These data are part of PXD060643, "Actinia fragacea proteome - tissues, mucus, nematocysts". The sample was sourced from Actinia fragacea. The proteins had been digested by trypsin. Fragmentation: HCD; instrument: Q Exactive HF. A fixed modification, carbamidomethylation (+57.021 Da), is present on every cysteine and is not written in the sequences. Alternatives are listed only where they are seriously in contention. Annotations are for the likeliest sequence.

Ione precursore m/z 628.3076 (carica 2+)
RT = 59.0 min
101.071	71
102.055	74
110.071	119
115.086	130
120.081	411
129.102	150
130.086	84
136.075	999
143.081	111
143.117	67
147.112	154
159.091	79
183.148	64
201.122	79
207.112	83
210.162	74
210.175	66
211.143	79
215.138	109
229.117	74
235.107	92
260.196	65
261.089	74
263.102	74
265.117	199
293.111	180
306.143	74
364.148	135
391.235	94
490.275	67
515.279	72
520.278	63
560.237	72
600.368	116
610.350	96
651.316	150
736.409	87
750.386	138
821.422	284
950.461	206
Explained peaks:
136.075	immonium Y
821.422	y7
950.461	y8
265.117	int YE-CO
293.111	int YE
147.112	y1
129.102	y1-H2O
651.316	y5
750.386	y6
364.148	int AYE
115.086	a2
143.081	b2
391.235	y3
235.107	int AY
130.086	y1-NH3
207.112	int AY-CO
102.055	immonium E
306.143	b3
261.089	int ME
260.196	y2
520.278	y4
Best hit: AAYEAVMEMIK (almost certain)
Mods: none
Formula: C55H90N12O17S2
Calculated mass: 1254.5988 Da
Intensity explained: 65%
Cleavages seen: 9 of 10
Protein match: Importin subunit beta-1-like (LOC116293409, A0A6P8HVS4)
Order taken from the database: none